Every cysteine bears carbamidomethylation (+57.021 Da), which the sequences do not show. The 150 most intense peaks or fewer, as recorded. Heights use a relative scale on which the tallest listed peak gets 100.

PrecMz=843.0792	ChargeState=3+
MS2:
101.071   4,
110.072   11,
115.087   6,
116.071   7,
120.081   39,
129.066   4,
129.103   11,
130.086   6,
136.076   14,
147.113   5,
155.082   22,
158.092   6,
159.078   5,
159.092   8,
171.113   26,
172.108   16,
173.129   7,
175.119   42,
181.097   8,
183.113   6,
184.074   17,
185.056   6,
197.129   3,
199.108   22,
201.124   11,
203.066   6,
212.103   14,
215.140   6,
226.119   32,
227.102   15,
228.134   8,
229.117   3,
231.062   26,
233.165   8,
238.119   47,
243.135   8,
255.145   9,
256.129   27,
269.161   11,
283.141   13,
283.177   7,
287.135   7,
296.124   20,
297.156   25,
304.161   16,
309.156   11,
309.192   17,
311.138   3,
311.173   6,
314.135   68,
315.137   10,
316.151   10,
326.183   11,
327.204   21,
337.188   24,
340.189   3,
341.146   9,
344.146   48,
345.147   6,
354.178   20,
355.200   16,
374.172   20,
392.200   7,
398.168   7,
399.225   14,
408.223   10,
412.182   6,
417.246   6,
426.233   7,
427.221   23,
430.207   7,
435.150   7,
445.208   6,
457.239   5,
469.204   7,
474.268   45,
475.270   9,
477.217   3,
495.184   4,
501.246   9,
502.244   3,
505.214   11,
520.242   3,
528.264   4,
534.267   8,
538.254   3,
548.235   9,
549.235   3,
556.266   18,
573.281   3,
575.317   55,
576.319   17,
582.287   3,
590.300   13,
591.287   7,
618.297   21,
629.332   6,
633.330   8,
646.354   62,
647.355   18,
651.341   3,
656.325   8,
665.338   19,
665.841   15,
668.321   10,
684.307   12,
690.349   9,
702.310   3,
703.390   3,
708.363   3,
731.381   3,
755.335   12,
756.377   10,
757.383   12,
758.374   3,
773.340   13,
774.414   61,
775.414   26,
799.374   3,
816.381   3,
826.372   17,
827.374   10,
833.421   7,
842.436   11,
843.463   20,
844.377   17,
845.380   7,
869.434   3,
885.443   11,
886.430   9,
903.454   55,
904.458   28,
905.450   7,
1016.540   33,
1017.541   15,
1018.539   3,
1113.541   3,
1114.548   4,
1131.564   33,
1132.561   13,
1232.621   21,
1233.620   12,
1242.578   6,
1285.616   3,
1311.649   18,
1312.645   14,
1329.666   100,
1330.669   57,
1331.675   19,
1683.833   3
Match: DDLFGPGAAPGTVPTDLEQATGLER
Chance of being right: 0.99
Mods: none | Elemental formula: C109H171N29O40 | Calculated mass: 2526.2238 Da | Error: -3.2 ppm | Share of listed intensity explained: 72% | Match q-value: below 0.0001 | Source protein: Cytochrome c oxidase subunit 4, mitochondrial (cox-4, P06809) | Position in protein: 51-75 | Species: Neurospora crassa | Observed mass: 2526.216 Da
Marked peaks:
y12 1329.666
internal PTD 314.135
y6 646.354
y7 774.414
y12 isotope 1330.669
y5 575.317
y8 903.454
b3 344.146
internal PGT-H2O 238.119
y4 474.268
y1 175.119
F immonium 120.081
y10 1131.564
y9 1016.540
internal PGA 226.119
y8 isotope 904.458
internal PGT 256.129
y7 isotope 775.414
internal GL 171.113
b2 231.062
internal PGAA 297.156
internal PTDL 427.221
internal GP 155.082
internal PT 199.108
y11 1232.621
internal PTD-H2O 296.124
y12 2nd isotope 1331.675
y12++ 665.338
internal PTDLE 556.266
y12-H2O 1311.649
y6 isotope 647.355
y5 isotope 576.319
b9-H2O 826.372
internal PGTV 355.200
y2 304.161
y9 isotope 1017.541
y12++ isotope 665.841
internal TVPT 399.225
y12-H2O isotope 1312.645
internal GPG 212.103
internal GPGA 283.141
b8 773.340
y10 isotope 1132.561
b8-H2O 755.335
y11 isotope 1233.620
b7-H2O 684.307
y7-NH3 757.383
y8-H2O 885.443
internal TV 201.124
a3 316.151
b9-H2O isotope 827.374
internal PTD isotope 315.137
b5 548.235
y8-NH3 886.430
y4 isotope 475.270
internal LE 243.135
internal PT-H2O 181.097
y12-H2O++ 656.325
y2-NH3 287.135
internal TV-CO 173.129
y16-H2O++ 833.421
a2 203.066
y6-NH3 629.332
y3 417.246
internal LE-CO 215.140
internal TV-H2O 183.113
b3 isotope 345.147
y1-NH3 158.092
y4-NH3 457.239
internal GT 159.078
Q immonium 101.071
y10-NH3 1114.548
internal GA 129.066
internal VP 197.129
a5 520.242
y9 2nd isotope 1018.539
b5 isotope 549.235
b7 702.310
y17-NH3++ 869.434
internal DL 229.117

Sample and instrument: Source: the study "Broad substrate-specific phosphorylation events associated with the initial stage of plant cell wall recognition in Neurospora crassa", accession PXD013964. The sample was sourced from Neurospora crassa. Recorded for this sample: strain: FGSC 2489; genotype: wild type; medium: Vogel's salts, pre-grown on 2% sucrose; treatment: D-galacturonic acid + L-rhamnose; dose: 1 mM each; time: 2 minute. Digestion was done with trypsin. The mass spectrometer was Q Exactive.